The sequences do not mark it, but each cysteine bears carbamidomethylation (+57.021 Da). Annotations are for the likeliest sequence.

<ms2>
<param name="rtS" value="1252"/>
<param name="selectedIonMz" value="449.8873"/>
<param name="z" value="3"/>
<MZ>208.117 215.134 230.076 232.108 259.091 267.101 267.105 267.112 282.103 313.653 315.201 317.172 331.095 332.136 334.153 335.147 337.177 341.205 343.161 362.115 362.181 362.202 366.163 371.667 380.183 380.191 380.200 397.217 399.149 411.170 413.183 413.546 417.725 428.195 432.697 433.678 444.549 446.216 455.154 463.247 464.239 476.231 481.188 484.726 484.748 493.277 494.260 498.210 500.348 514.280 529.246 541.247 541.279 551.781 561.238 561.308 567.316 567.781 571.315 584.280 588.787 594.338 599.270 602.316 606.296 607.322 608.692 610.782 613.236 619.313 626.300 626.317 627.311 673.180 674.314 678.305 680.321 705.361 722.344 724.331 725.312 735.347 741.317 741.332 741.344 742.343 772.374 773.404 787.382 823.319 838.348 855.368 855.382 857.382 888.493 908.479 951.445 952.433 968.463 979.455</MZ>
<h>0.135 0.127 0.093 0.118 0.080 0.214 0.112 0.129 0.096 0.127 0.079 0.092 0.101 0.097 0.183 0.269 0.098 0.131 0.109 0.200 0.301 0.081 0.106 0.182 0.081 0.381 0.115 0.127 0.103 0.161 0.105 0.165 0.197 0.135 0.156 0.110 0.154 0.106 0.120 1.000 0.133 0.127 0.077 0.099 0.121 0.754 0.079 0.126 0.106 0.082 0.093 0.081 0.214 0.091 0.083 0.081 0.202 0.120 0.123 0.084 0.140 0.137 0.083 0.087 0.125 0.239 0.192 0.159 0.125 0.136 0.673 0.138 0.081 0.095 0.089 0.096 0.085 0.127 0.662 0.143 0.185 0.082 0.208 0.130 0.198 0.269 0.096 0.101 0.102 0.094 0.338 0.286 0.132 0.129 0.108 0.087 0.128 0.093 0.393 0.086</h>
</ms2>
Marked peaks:
ion	m/z
y3	463.247
b4	493.277
y4	626.300
b6	722.344
y7	968.463
b3	380.191
y6-NH3	838.348
b3-H2O	362.181
b5	607.322
y8 2+	541.279
y6 2+	428.195
y6	855.382
y5	741.332
b2	267.112
y7-NH3	951.445
y4 2+	313.653
y7-NH3 2+	476.231
LND internal	343.161
y3-NH3	446.216
y7 2+	484.726
Leading candidate: HEILNDYCRK
Confidence in the match: 99%
Competing matches: none close
Chemical formula: C57H90N18O18S | Precursor mass error: -0.0 ppm | Intensity explained: 38% | Bond coverage: 6 of 9 | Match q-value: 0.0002

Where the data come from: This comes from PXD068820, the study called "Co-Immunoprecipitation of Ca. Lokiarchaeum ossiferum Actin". Sample species: Candidatus Lokiarchaeum ossiferum. Experimental condition: material: formaldehyde-crosslinked cell lysate; treatment: anti-Lokiactin antibody pull-down; extract: immunoprecipitation, on-bead digest. Enzyme: trypsin. Mass spectrometer: timsTOF HT.